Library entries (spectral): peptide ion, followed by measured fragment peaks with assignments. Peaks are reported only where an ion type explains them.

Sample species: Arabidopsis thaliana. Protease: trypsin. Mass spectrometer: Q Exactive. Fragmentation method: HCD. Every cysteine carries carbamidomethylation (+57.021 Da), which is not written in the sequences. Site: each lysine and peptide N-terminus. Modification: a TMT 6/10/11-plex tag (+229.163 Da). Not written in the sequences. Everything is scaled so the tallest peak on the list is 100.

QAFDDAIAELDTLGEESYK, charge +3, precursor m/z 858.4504
877.4354: 100 = b6, 941.4885: 51 = y6, 990.5204: 42 = b7, 806.3967: 38 = b5, 626.3782: 29 = y3, 376.2799: 29 = y1, 1190.6034: 22 = b9, 755.4212: 22 = y4,
201.0892: 22 = internal AE, 539.3456: 21 = y2, 1061.5612: 20 = b8, 230.1725: 17 = cleaved tag, 691.3679: 11 = b4, 884.4647: 10 = y5, 312.1591: 9 = internal LDT-H2O, 1054.5800: 8 = y7,
576.3411: 7 = b3, 429.2713: 7 = b2, 217.0842: 6 = internal DT, 314.1745: 6 = internal IAE, 358.2325: 6 = b1, 215.1414: 5 = internal TL, 923.4777: 5 = y6-H2O, 737.4077: 5 = y4-H2O,
197.1310: 4 = internal TL-H2O, 187.0736: 4 = internal DA, 962.5249: 4 = a7, 1270.6494: 4 = y9, 330.1700: 4 = internal LDT, 187.1452: 4 = internal TL-CO, 173.0936: 4 = internal AE-CO, 225.1265: 4 = internal EL-H2O,
229.1203: 3 = internal LD, 1155.6145: 3 = y8, 429.2009: 3 = internal AELD, 199.0735: 3 = internal DT-H2O, 340.1540: 3 = internal ELD-H2O, 120.0821: 3 = imm. F, 185.1308: 3 = internal AI, 866.4549: 3 = y5-H2O,
849.4329: 3 = a6, 1418.7239: 2 = b11, 1303.6909: 2 = b10, 1162.6187: 2 = a9, 231.0630: 2 = internal DD, 136.0770: 2 = imm. Y, 358.1653: 2 = internal ELD, 159.0780: 2 = internal DA-CO,
1501.7516: 2 = b12-H2O, 972.5071: 2 = b7-H2O, 300.1586: 2 = internal DAI, 316.1188: 2 = internal GEE, 302.1012: 2 = internal DDA, 189.0885: 1 = internal DT-CO, 157.1350: 1 = internal AI-CO, 1036.5631: 1 = y7-H2O,
243.1375: 1 = internal EL, 171.1149: 1 = internal LG, 378.1302: 1 = internal FDD, 201.1248: 1 = internal LD-CO
How sure: 99%

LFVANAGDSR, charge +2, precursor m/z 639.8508
262.1497: 100 = y2, 230.1689: 55 = cleaved tag, 343.2528: 24 = b1, 490.3195: 23 = b2, 589.3903: 18 = b3, 936.4478: 16 = y9, 1017.5549: 16 = b8, 315.2571: 15 = a1,
175.1184: 15 = y1, 774.4671: 14 = b5, 660.4249: 13 = b4, 158.0921: 12 = y1-NH3, 245.1239: 9 = y2-NH3, 690.3187: 7 = y7, 789.3881: 7 = y8, 462.3248: 5 = a2,
845.4994: 4 = b6, 775.4590: 4 = b5 isotope, 112.0864: 4 = imm. R-NH3, 902.5285: 4 = b7, 120.0807: 3 = imm. F, 631.3383: 3 = prec-NH3++, 186.0868: 3 = internal AN, 630.8510: 3 = prec-H2O++,
561.3915: 3 = a3, 417.1711: 2 = y4-NH3, 619.2813: 2 = y6, 1104.5667: 2 = b9, 360.1470: 2 = y3-NH3
How sure: 99%

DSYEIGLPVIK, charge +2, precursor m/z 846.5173
230.1742: 100 = cleaved tag, 685.4938: 83 = y4, 376.2827: 68 = y1, 724.3471: 66 = b4, 894.4562: 56 = b6, 1007.5440: 34 = b7, 345.2027: 34 = b1, 489.3667: 33 = y2,
837.4280: 22 = b5, 595.3061: 21 = b3, 432.2378: 21 = b2, 838.4440: 19 = b5 isotope, 855.6010: 18 = y6, 696.3575: 18 = a4, 567.3098: 13 = a3, 197.1320: 13 = internal PV,
979.5410: 9 = a7, 404.2405: 8 = a2, 136.0785: 8 = imm. Y, 169.1366: 8 = internal PV-CO, 838.0124: 7 = prec-NH3++, 809.4329: 7 = a5, 798.5902: 6 = y5, 310.2211: 5 = internal LPV
How sure: 99%

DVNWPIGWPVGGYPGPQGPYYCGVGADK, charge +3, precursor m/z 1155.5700
744.3788: 100 = b4, 619.3615: 64 = y4, 1011.5436: 54 = b7, 558.3071: 53 = b3, 898.4389: 51 = y15++ isotope, 935.4828: 45 = y7, 376.2762: 45 = y1, 954.5326: 41 = b6,
716.3956: 39 = a4, 775.4469: 39 = y6, 1197.6309: 36 = b8, 897.9438: 35 = y15++, 230.1688: 33 = cleaved tag, 159.0919: 31 = imm. W, 380.1912: 25 = internal PGPQ, 1169.6316: 25 = a8,
1415.6736: 24 = y11, 155.0810: 20 = internal PG, 345.1980: 20 = b1, 1098.5544: 19 = y8, 717.3874: 19 = a4 isotope, 1358.6632: 18 = y10
How sure: 99%